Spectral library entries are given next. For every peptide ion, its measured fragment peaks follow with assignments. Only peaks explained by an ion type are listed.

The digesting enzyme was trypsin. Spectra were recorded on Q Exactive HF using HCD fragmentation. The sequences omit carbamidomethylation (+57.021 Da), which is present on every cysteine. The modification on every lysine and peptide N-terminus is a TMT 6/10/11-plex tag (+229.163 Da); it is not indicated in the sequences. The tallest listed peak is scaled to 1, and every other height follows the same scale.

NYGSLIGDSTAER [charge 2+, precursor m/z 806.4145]
-----
- 136.076:0.089 = immonium Y
- 158.093:0.094 = y1-NH3
- 175.119:0.379 = y1
- 230.170:1.000 = cleaved tag
- 316.219:0.131 = a1
- 344.213:0.262 = b1
- 479.282:0.078 = a2
- 507.276:0.064 = b2
- 563.279:0.389 = y5
- 564.302:0.062 = b3
- 623.335:0.044 = a4
- 633.320:0.042 = b4-H2O
- 651.330:0.135 = b4
- 736.420:0.043 = a5
- 764.414:0.107 = b5
- 877.499:0.057 = b6
- 1049.546:0.057 = b8
-----
Probability correct: 99%

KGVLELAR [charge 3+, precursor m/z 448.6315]
-----
- 112.087:0.103 = immonium R-NH3
- 157.109:0.056 = y1-H2O
- 158.093:0.246 = y1-NH3
- 175.119:0.772 = y1
- 229.130:0.063 = y2-NH3
- 230.171:1.000 = cleaved tag
- 246.156:0.047 = y2
- 294.218:0.048 = b1^2+
- 322.729:0.125 = b2^2+
- 359.240:0.160 = y3
- 372.263:0.268 = b3^2+
- 428.805:0.237 = b4^2+
- 493.326:0.538 = b5^2+
- 549.869:0.098 = b6^2+
- 601.368:0.050 = y5
- 757.456:0.051 = y7
-----
Probability correct: 99%

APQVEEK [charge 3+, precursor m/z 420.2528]
-----
- 102.055:0.070 = immonium E
- 230.170:1.000 = cleaved tag
- 244.157:0.043 = y2-H2O^2+
- 273.212:0.153 = a1
- 301.207:0.714 = b1
- 376.276:0.450 = y1
- 398.260:0.057 = b2
- 487.308:0.083 = y2-H2O
- 498.324:0.122 = a3
- 505.318:0.167 = y2
- 526.319:0.335 = b3
- 597.393:0.038 = a4
- 616.351:0.055 = y3-H2O
- 625.387:0.027 = b4
- 634.361:0.077 = y3
-----
Probability correct: 99%